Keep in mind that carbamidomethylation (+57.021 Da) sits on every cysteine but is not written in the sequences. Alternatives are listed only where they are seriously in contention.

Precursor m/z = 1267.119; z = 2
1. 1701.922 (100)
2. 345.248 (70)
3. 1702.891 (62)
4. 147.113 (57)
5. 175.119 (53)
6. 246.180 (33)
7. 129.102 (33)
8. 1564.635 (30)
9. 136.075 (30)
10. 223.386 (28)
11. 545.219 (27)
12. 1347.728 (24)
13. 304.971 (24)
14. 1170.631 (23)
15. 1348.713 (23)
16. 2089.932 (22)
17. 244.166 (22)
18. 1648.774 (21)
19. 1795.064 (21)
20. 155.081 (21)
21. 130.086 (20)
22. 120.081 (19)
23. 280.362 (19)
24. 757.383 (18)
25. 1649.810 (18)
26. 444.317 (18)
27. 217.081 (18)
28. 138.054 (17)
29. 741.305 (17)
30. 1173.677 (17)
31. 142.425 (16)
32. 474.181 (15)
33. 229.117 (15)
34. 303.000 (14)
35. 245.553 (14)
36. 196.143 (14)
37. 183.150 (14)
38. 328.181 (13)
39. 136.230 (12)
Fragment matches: [(120.08, "imm F"), (129.10, "y1-H2O"), (130.09, "y1-NH3"), (147.11, "y1"), (217.08, "b2"), (246.18, "y2"), (345.25, "y3"), (444.32, "y4"), (474.18, "b4"), (545.22, "b5"), (1173.68, "y11"), (1347.73, "y13"), (1564.64, "b14"), (2089.93, "b19")]
Possible peptides: {"TDEQALEDHFSSFGPISEVVVVK": "fairly confident"}
PTMs: none
Cleavages seen: 10 of 22
Protein match: RNA-binding protein 3 (Rbm3, O89086)
Residues: 17-39
Taxon: Mus musculus
Neutral mass: 2532.223 Da

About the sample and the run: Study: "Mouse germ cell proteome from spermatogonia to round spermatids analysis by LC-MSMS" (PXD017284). Source species: Mus musculus. Experimental condition: material: male germ cells; fraction: fraction 1. The proteins had been digested by trypsin. The peptide ions were fragmented by HCD; the mass spectrometer was Q Exactive HF.